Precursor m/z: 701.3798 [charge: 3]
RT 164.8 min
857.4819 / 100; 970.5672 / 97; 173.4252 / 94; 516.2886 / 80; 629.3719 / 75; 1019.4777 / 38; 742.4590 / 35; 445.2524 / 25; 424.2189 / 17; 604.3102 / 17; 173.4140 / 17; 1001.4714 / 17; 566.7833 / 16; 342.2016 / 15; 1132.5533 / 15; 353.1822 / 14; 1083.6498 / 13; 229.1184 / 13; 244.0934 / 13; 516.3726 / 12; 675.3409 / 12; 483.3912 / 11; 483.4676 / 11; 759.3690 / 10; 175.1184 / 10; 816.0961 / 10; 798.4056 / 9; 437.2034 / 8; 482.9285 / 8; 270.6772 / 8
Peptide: QAGIAYATDQIIDLIANGVR [secure, 99%]
PTMs: none | Calculated mass: 2101.1168 Da | Mass error: +0.4 ppm | Bond coverage: 10 of 19 | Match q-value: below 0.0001 | Taxon: Enterocloster citroniae | Stretches of unproven order: Q1-Y6, T8-Q10, N17-V19
Fragment assignments:
* 857.4819 = y(8)
* 970.5672 = y(9)
* 516.2886 = y(5)
* 629.3719 = y(6)
* 1019.4777 = b(10)
* 742.4590 = y(7)
* 445.2524 = y(4)
* 424.2189 = b(5)-NH3
* 604.3102 = b(6)
* 1001.4714 = b(10)-H2O
* 342.2016 = internal-IID
* 1132.5533 = b(11)
* 353.1822 = b(4)-NH3
* 1083.6498 = y(10)
* 229.1184 = internal-ID
* 244.0934 = internal-DQ
* 675.3409 = b(7)
* 759.3690 = b(8)-NH3
* 175.1184 = y(1)

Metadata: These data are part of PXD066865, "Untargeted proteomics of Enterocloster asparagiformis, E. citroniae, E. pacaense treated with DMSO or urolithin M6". Sample conditions: material: cell lysate; treatment: vehicle (DMSO); time: 4 h. Digestion protease: trypsin. The mass spectrometer used for acquisition was Orbitrap Fusion.